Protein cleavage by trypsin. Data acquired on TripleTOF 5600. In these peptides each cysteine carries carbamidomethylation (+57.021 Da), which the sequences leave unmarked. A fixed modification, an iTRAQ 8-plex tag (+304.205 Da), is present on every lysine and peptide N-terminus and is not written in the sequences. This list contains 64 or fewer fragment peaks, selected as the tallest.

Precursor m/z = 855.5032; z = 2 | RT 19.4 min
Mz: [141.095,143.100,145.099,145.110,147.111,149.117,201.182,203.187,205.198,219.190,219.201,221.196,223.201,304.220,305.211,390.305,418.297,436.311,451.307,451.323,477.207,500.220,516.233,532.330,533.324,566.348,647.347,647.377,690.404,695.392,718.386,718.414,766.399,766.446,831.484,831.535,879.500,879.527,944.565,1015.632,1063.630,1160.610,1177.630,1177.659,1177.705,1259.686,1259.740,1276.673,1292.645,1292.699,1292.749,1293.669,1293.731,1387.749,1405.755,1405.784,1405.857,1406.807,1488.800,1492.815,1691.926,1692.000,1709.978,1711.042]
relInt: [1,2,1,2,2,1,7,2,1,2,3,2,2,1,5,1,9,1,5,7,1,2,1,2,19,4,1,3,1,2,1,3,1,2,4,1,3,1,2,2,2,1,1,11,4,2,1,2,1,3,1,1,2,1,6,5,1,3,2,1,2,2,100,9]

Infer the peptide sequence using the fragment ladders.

A precursor at m/z 855.5032 with charge 2+ means a neutral mass of 1708.992 Da.

y ladder as read from the C-terminus, with water plus a proton (19.018) as the base:
y1 451.323: +432.305 = K(+304.21)
y2 566.348: +115.025 = D
y3 695.392: +129.044 = E
y5 879.500: +184.108 = maybe A + L/I; order not shown
y7 1063.630: +184.130 = maybe A + L/I; order not shown
y8 1177.659: +114.029 = N
y9 1292.699: +115.040 = perhaps D
From the last y ion up to MH+: 417.30 = L/I with the terminal +304.21

Start at 1.007 (a proton) and follow the b series from the N-terminus:
b1 418.297: +417.290 = L/I with the terminal +304.21
b2 533.324: +115.027 = perhaps D
b3 647.377: +114.053 = N
b4 718.414: +71.037 = A
b5 831.484: +113.070 = L/I
b6 944.565: +113.081 = L/I
b(n) 1259.686: +315.121 = maybe E + W; order not shown
Difference between MH+ less water and the last b ion: 432.30 = K(+304.21)

Between the cleavages of b 944.565 and y 695.392, by the precursor mass: 71.05 = A

The steps fix L[gap 115.027]NALLAEDK, where a mass stands for residues that they leave open. L = Leu or Ile.

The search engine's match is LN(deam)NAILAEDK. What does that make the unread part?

N(deam) weighs 115.027, for the gap of 115.027.
Total: 1708.982 Da calculated, 1708.992 Da from the precursor.

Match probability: 0.99
Identified fragments:
ion	m/z
intact tag	305.211
a1	390.305
b1	418.297
y1	451.323
b2	533.324
y2	566.348
b3	647.377
y3	695.392
b4	718.414
b5	831.484
y5	879.500
b6	944.565
y7	1063.630
y8	1177.659
b9	1259.686
y9	1292.699